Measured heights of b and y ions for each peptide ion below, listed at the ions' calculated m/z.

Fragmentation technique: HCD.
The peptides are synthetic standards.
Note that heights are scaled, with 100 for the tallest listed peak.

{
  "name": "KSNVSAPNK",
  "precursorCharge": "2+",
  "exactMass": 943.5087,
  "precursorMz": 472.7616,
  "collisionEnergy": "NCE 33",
  "mass_to_charge": [147.113, 261.156, 358.208, 429.246, 516.278, 587.315, 729.389, 798.410, 816.421],
  "abundance": [100, 20, 82, 26, 47, 41, 32, 16, 75],
  "assignment": ["y1", "y2", "y3", "y4", "y5", "b6", "y7", "b8", "y8"]
}

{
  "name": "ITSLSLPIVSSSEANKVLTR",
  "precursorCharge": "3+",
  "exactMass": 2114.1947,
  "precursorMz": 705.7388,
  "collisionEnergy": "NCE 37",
  "mass_to_charge": [175.119, 215.139, 276.167, 302.171, 389.251, 488.319, 502.287, 509.288, 552.804, 596.320, 616.414, 645.854, 702.396, 730.457, 750.923, 801.494, 807.465, 850.981, 930.537, 1017.569, 1104.601, 1191.633, 1290.701, 1403.785, 1500.838, 1700.954],
  "abundance": [14, 30, 7, 5, 10, 8, 4, 3, 4, 15, 5, 33, 9, 12, 76, 18, 7, 5, 12, 23, 35, 100, 53, 10, 50, 4],
  "assignment": ["y1", "b2", "y2", "b3", "y3", "y4", "b5", "y9 2+", "y10 2+", "y11 2+", "y5", "y12 2+", "y13 2+", "y6", "y14 2+", "y7", "y15 2+", "y16 2+", "y8", "y9", "y10", "y11", "y12", "y13", "y14", "y16"]
}

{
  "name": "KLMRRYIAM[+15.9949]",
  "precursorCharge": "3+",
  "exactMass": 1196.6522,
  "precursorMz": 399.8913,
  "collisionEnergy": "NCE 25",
  "mass_to_charge": [166.053, 237.090, 343.218, 424.750, 478.744, 481.292, 516.810, 535.286],
  "abundance": [17, 5, 1, 2, 19, 7, 32, 100],
  "assignment": ["y1", "y2", "b5 2+", "b6 2+", "y7 2+", "b7 2+", "b8 2+", "y8 2+"]
}

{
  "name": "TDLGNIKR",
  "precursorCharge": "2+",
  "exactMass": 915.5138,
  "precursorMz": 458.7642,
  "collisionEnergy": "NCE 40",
  "mass_to_charge": [175.119, 217.082, 294.185, 303.214, 350.727, 416.298, 530.341, 587.362, 700.446, 815.473],
  "abundance": [63, 51, 17, 13, 19, 10, 12, 100, 52, 18],
  "assignment": ["y1", "b2", "y5 2+", "y2", "y6 2+", "y3", "y4", "y5", "y6", "y7"]
}

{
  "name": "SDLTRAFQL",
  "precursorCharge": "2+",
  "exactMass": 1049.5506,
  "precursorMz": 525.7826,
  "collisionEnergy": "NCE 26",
  "mass_to_charge": [132.102, 203.066, 260.160, 316.150, 322.672, 396.206, 407.229, 417.198, 424.753, 460.235, 478.266, 573.299, 634.367, 644.336, 735.415, 791.405, 848.499, 919.463, 963.526],
  "abundance": [29, 46, 20, 13, 3, 13, 7, 7, 8, 31, 1, 20, 17, 35, 61, 100, 48, 64, 5],
  "assignment": ["y1", "b2", "y2", "b3", "b6 2+", "b7 2+", "y3", "b4", "y7 2+", "b8 2+", "y4", "b5", "y5", "b6", "y6", "b7", "y7", "b8", "y8"]
}

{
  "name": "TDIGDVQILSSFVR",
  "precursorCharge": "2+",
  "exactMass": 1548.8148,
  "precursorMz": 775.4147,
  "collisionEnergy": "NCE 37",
  "mass_to_charge": [175.119, 217.082, 274.187, 330.166, 387.187, 421.256, 502.214, 508.288, 595.320, 601.283, 708.404, 729.341, 821.488, 842.425, 949.547, 1048.615, 1163.642, 1220.663, 1333.747],
  "abundance": [52, 68, 8, 10, 5, 10, 20, 22, 65, 8, 100, 4, 77, 2, 97, 51, 24, 72, 8],
  "assignment": ["y1", "b2", "y2", "b3", "b4", "y3", "b5", "y4", "y5", "b6", "y6", "b7", "y7", "b8", "y8", "y9", "y10", "y11", "y12"]
}

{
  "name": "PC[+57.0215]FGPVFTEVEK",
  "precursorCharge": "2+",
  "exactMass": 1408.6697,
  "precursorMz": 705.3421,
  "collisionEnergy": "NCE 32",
  "mass_to_charge": [147.113, 258.091, 276.155, 405.159, 605.314, 752.383, 948.504, 1005.525, 1152.594, 1312.624],
  "abundance": [78, 100, 19, 18, 27, 31, 44, 64, 79, 24],
  "assignment": ["y1", "b2", "y2", "b3", "y5", "y6", "y8", "y9", "y10", "y11"]
}

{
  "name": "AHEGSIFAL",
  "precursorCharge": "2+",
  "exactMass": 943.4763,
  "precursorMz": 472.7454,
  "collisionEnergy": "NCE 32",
  "mass_to_charge": [132.102, 203.139, 209.103, 338.146, 395.167, 482.199, 595.283, 742.352],
  "abundance": [100, 75, 21, 13, 9, 23, 64, 41],
  "assignment": ["y1", "y2", "b2", "b3", "b4", "b5", "b6", "b7"]
}

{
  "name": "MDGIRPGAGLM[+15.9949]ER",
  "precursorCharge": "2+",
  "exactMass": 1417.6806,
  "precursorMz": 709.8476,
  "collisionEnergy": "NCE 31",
  "mass_to_charge": [175.119, 247.075, 304.096, 304.162, 417.180, 423.711, 573.281, 586.814, 621.302, 644.327, 670.334, 692.340, 798.393, 846.414, 855.414, 968.498, 1115.534, 1244.576],
  "abundance": [22, 2, 8, 3, 2, 2, 17, 100, 2, 1, 6, 5, 2, 19, 2, 6, 3, 4],
  "assignment": ["y1", "b2", "b3", "y2", "b4", "y8 2+", "b5", "y11 2+", "y5", "y12 2+", "b6", "y6", "b8", "y8", "b9", "b10", "b11", "b12"]
}